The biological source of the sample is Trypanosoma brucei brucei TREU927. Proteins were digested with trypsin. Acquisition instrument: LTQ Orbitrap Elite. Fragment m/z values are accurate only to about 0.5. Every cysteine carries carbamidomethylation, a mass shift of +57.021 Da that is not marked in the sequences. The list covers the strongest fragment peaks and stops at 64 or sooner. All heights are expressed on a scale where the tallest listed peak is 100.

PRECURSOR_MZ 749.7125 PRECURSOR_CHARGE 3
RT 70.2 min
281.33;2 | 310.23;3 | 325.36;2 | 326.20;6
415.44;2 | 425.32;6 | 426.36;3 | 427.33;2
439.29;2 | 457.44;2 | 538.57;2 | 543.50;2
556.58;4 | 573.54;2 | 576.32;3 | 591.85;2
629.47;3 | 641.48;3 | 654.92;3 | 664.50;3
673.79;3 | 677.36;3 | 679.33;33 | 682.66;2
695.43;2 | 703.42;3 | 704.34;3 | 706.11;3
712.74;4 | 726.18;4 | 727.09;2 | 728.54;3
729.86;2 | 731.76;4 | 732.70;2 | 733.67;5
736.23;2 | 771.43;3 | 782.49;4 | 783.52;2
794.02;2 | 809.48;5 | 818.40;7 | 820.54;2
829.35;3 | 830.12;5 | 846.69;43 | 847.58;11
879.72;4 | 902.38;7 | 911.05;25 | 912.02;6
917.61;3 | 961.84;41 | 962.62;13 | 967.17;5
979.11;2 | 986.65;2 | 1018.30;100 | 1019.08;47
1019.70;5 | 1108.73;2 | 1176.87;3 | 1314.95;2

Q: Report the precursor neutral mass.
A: 2246.116 Da, found by subtracting 1.00728 from the m/z and multiplying the difference by 3.

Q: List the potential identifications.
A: {"LVITEGALM[+15.9949]QLEDELYEHK": "99%"}

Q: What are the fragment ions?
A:
ion	m/z
y4	576.32
y6	818.40
y12²⁺	782.49
y14²⁺	846.69
y15²⁺	911.05
y16²⁺	961.84
y17²⁺	1018.30
y17³⁺	679.33
b3	326.20

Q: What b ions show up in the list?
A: b3.

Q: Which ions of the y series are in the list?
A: y4, y6, y12, y14, y15, y16 and y17.